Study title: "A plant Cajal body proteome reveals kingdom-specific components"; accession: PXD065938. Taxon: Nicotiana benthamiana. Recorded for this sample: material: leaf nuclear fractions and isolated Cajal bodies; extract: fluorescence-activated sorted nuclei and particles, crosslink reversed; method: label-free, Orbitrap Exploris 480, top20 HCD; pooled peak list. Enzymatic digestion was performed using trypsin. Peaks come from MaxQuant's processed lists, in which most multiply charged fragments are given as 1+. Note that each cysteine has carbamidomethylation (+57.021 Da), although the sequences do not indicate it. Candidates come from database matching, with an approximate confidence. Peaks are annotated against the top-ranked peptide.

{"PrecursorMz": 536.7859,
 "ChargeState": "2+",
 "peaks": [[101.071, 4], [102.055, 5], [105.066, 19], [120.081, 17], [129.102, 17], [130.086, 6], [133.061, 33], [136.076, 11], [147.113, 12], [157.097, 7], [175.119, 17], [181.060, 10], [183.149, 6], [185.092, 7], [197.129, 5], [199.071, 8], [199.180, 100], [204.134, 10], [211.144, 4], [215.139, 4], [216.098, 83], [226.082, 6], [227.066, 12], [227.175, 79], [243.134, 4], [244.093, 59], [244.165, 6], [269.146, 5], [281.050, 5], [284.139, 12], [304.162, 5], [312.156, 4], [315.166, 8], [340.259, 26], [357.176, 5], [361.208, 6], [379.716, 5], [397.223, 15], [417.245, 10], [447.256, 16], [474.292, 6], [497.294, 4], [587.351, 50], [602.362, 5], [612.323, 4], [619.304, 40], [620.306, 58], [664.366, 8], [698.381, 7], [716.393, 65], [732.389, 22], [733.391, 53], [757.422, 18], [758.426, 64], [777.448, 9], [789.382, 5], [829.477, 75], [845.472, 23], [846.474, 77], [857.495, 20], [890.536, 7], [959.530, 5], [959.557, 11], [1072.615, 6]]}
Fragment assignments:
- 216.098: a(2)
- 829.477: y(7)
- 716.393: y(6)
- 244.093: b(2)
- 587.351: y(5)
- 175.119: y(1)
- 227.066: b(2)-NH3
- 417.245: y(3)
- 698.381: y(6)-H2O
- 226.082: b(2)-H2O
- 357.176: b(3)
- 304.162: y(2)
- 102.055: immonium E
- 101.071: immonium Q
First choice: DQLEGLLER - near certain
Formula: C45H77N13O17
Theoretical neutral mass: 1071.5560 Da
Share of listed intensity explained: 31%
Bonds covered: 6 of 8
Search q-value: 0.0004